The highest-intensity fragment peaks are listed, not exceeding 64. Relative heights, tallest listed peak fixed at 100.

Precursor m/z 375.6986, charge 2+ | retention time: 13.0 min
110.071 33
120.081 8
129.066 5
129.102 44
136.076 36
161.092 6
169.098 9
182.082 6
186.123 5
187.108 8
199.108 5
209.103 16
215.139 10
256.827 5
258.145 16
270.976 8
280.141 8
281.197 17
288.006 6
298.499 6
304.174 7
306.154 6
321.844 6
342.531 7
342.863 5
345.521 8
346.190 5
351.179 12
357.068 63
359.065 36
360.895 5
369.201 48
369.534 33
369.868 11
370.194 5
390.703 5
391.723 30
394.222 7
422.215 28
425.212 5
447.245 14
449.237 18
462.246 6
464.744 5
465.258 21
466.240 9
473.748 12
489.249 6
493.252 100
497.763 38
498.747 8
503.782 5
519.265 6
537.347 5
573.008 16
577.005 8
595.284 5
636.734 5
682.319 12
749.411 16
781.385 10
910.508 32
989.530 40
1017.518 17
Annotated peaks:
imm(H)	110.071
y2-H2O	169.098
y2	187.108
b2	209.103
y3	258.145
b3	280.141
b4	351.179
a5	394.222
b5	422.215
a6	465.258
b6	493.252
Proposed sequence: HAAAAAAAP
Confidence: 0.99
Other candidates: nothing close
Mods: none | Formula: C32H51N11O10 | Theoretical neutral mass: 749.3820 Da | Precursor error: +0.8 ppm | Share of listed intensity explained: 26% | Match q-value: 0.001 | Observed mass: 749.383 Da

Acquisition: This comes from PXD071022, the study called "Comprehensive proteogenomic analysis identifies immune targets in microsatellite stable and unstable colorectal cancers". Organism: Homo sapiens. Experimental condition: material: primary tumor tissue (colon); clinical group: colorectal adenocarcinoma; extract: HLA class I peptides (W6/32 immunoprecipitation). Enzyme field: none; sample not digested. The measurements were made on Orbitrap Ascend.